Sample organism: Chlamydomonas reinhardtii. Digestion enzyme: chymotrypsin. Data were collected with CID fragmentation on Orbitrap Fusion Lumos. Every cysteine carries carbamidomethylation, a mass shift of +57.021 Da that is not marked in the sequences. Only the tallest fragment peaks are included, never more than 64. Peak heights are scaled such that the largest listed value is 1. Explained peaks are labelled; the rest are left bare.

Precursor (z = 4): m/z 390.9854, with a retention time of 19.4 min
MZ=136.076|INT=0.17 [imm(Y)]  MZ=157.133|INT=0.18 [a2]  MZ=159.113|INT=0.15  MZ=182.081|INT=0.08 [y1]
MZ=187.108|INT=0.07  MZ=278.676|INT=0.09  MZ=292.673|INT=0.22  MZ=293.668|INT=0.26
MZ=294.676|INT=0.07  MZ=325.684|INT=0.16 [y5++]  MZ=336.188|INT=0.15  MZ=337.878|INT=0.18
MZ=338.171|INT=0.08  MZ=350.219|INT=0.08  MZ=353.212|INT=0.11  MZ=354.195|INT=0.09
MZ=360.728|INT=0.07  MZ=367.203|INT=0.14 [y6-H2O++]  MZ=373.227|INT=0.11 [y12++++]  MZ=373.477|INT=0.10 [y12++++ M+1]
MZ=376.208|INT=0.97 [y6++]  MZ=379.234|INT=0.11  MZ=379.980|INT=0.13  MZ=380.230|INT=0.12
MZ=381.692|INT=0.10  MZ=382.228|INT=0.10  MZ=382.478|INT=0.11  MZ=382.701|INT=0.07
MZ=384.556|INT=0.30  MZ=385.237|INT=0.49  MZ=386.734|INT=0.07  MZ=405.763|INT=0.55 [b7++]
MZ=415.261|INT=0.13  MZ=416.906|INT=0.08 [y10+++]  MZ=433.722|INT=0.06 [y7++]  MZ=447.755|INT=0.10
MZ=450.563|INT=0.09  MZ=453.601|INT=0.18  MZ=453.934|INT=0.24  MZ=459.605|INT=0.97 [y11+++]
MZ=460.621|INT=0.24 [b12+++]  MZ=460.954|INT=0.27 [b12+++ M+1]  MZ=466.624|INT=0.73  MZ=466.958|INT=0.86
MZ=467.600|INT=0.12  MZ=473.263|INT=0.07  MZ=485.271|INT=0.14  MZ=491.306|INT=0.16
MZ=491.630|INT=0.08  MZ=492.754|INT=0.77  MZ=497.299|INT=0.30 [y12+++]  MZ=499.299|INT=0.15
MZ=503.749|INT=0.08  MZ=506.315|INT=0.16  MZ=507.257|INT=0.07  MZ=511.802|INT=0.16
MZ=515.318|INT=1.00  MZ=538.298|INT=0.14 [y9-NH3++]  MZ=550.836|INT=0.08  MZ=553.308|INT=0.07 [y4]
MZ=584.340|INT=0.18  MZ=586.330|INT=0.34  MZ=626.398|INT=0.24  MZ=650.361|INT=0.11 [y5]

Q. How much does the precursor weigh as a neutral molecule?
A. Neutral mass = 4 × (m/z − 1.00728) = 1559.912 Da.

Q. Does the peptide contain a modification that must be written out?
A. No modification to report.

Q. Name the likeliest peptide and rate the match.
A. ALKRILDTPSRKY (confidence 0.99)